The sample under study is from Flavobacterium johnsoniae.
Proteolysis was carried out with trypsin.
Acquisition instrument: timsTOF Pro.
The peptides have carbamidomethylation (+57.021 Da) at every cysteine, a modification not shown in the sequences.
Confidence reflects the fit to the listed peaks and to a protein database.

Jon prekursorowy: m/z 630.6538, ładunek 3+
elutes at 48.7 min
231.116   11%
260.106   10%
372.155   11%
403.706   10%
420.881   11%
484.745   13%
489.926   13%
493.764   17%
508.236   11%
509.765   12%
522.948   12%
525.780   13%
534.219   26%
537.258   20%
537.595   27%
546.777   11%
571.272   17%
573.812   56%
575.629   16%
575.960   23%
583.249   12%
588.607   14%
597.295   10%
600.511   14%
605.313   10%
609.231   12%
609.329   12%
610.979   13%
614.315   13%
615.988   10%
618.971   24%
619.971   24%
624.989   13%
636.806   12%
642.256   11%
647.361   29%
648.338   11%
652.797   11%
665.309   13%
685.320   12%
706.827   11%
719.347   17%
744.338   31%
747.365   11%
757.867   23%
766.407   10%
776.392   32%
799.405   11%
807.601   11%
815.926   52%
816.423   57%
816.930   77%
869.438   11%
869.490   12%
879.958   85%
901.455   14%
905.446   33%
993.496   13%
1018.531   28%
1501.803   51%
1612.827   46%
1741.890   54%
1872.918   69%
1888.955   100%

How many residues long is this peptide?
The peptide is 16 residues long.

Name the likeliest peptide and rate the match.
MQENQIKLEECGALVK
How sure: near certain, 99%

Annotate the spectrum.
{"879.958": "y15++", "816.930": "y14++ 13C2", "816.423": "y14++ 13C", "573.812": "y10++", "1741.890": "y15-NH3", "815.926": "y14++", "1501.803": "y13", "1612.827": "y14-H2O", "905.446": "y8", "776.392": "y7", "744.338": "b6", "647.361": "y6", "1018.531": "y9", "484.745": "b8-NH3++", "624.989": "p-NH3+++", "509.765": "y9++", "260.106": "b2"}

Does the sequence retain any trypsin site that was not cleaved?
Yes; the enzyme missed 1, after K7.

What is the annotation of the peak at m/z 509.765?
The ion y9++ accounts for m/z 509.765: the last 9 residues (LEECGALVK), charge 2+.

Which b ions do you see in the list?
b2 and b6.